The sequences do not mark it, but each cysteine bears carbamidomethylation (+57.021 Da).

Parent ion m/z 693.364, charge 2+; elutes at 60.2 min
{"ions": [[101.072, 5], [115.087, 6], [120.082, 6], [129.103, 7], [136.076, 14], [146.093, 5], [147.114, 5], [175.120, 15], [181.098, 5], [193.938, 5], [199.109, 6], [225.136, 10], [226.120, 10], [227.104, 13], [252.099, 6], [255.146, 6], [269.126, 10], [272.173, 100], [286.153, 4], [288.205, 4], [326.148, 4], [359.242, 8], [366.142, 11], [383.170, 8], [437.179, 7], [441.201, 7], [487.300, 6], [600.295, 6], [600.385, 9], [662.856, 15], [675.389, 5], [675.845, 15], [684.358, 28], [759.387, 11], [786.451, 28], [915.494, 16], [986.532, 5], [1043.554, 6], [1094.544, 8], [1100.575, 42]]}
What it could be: {"Q(deam)RGGAEGELQALR": "80%", "QR(cit)GGAEGELQALR": "20%"}
The fragments leave the site open.
From protein: Plectin (PLEC, Q15149) | Location: 1604-1616 | Taxon: Homo sapiens | Observed mass: 1384.713 Da
Peaks accounted for (top candidate): 101.072 is imm Q | 175.120 is y1 | 269.126 is b2-NH3 | 286.153 is b2 | 288.205 is y2 | 326.148 is b3-NH3 | 359.242 is y3 | 383.170 is b4-NH3 | 487.300 is y4 | 600.385 is y5 | 684.358 is parent-H2O(2+) | 786.451 is y7 | 915.494 is y8 | 986.532 is y9 | 1043.554 is y10 | 1100.575 is y11

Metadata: Material from Homo sapiens was analysed. The sample: material: saliva; clinical group: healthy. For digestion, trypsin was used. Fragmentation mode: HCD.